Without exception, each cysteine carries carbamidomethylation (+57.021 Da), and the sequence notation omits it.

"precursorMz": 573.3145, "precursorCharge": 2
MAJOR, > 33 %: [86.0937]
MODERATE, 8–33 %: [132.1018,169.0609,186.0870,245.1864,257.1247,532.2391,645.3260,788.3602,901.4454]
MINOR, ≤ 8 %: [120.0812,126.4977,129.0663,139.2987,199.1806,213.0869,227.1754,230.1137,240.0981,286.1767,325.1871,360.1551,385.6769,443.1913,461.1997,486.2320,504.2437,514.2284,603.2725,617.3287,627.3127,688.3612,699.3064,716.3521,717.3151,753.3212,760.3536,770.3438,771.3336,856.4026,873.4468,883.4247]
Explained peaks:
132.1018	y1
245.1864	y2
186.0870	b2
257.1247	b3
717.3151	b7
788.3602	b8
901.4454	b9
227.1754	y2-H2O
169.0609	b2-NH3
240.0981	b3-NH3
699.3064	b7-H2O
770.3438	b8-H2O
771.3336	b8-NH3
883.4247	b9-H2O
873.4468	a9
213.0869	int PD
286.1767	int TAL
360.1551	int PDF
532.2391	int PDFTA
645.3260	int PDFTAL
86.0937	L/I immonium
120.0812	F immonium
Rank 1: GQAPDFTALIL (confidence 99%)
Modified residues: none
Chemical formula: C53H84N12O16
Precursor mass error: +1.4 ppm
Intensity explained: 83%
Bonds covered: 6 of 10
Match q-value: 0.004
Observed mass: 1144.614 Da
Peptide ends: one end was not made by the enzyme
Residues whose order the peaks leave open: G1-Q2, P4-T7

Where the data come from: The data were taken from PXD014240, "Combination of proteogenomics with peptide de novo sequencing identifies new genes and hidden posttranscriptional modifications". Taxonomy: Sordaria macrospora. Conditions of this sample: strain: R19027 (wild type); genotype: wild type; genome: PRJNA391581; material: mycelium; time: 7 days; medium: BMM liquid medium; method: trypsin digestion, pH 8. Digestion enzyme: trypsin.